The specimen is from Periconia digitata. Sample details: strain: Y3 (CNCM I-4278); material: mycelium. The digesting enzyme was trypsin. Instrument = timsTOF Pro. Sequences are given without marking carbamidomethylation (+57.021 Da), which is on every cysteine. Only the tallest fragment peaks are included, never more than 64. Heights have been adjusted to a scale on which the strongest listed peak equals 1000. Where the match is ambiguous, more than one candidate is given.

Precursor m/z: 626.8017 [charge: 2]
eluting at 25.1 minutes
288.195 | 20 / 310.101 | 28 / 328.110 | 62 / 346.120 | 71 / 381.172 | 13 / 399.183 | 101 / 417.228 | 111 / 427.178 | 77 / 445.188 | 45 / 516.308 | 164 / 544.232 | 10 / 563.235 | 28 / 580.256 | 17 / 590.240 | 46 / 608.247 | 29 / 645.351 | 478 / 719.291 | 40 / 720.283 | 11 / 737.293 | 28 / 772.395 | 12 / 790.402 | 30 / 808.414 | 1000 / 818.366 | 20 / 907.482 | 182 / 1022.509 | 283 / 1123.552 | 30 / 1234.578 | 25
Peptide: ETDVYEVEIR [99%]
PTMs: none
Monoisotopic mass: 1251.5983 Da
Share of listed intensity explained: 87%
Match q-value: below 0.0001
Stretches of unproven order: V7-R10
Marked peaks:
808.414	y6
645.351	y5
1022.509	y8
907.482	y7
516.308	y4
427.178	b4-18
346.120	b3
328.110	b3-18
590.240	b5-18
445.188	b4
719.291	b6-18
1123.552	y9
790.402	y6-18
608.247	b5
737.293	b6
580.256	a5